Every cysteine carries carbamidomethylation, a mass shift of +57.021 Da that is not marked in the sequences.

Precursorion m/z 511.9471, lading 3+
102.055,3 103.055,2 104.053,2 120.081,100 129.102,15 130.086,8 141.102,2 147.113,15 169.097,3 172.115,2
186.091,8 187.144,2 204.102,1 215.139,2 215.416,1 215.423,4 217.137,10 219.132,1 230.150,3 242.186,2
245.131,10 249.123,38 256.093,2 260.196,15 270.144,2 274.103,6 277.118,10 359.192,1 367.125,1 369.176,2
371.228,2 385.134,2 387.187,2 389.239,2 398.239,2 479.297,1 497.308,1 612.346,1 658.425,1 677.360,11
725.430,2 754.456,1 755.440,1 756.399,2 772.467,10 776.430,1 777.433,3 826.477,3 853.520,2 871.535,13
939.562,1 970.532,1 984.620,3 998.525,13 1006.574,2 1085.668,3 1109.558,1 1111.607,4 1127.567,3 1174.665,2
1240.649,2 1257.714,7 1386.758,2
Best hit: FEGDTLVNRIELK
Match confidence: confident
Cleavages seen: 10 of 12; Source protein: Green fluorescent protein (GFP, P42212); Observed mass: 1532.819 Da; Order not shown by the fragments: G3-D4, R9-I10
Identified fragments: immonium E at 102.055, immonium F at 120.081, y1-H2O at 129.102, y1-NH3 at 130.086, y1 at 147.113, int(TL-CO) at 187.144, int(TL) at 215.139, y2-H2O at 242.186, a2 at 249.123, int(GDT-H2O) at 256.093, y2 at 260.196, int(GDT) at 274.103, b2 at 277.118, y3-H2O at 371.228, int(GDTL) at 387.187, y3 at 389.239, y5 at 658.425, y6-H2O at 754.456, y6-NH3 at 755.440, y6 at 772.467, y7-H2O at 853.520, y7 at 871.535, y8 at 984.620, y9 at 1085.668, y11 at 1257.714, y12 at 1386.758

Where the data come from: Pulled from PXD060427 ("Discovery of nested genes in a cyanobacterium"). The sample is from Synechocystis sp. PCC 6803. High-density culture, rhamnose induction 24 h, bead lysis, DDM solubilisation, anti-FLAG M2 co-IP, FLAG peptide elution; Lys-C/trypsin digestion, StageTip cleanup; EASY-nLC 1200 C18 36 min gradient, Q Exactive HF DDA top7 HCD. Sample conditions: strain: PCC 6803; material: cells; genotype: wild type with plasmid pVZ322S expressing Chr1_116115-3xFLAG; treatment: bait: Chr1_116115-3xFLAG; time: 24 h after rhamnose induction; medium: CD medium (high-density cultivation); extract: anti-FLAG co-immunoprecipitation eluate. Proteins were subjected to digestion with trypsin. The experiment used Q Exactive HF as its mass spectrometer. The peak lists were processed by MaxQuant, which moves fragments of known charge to their 1+ m/z.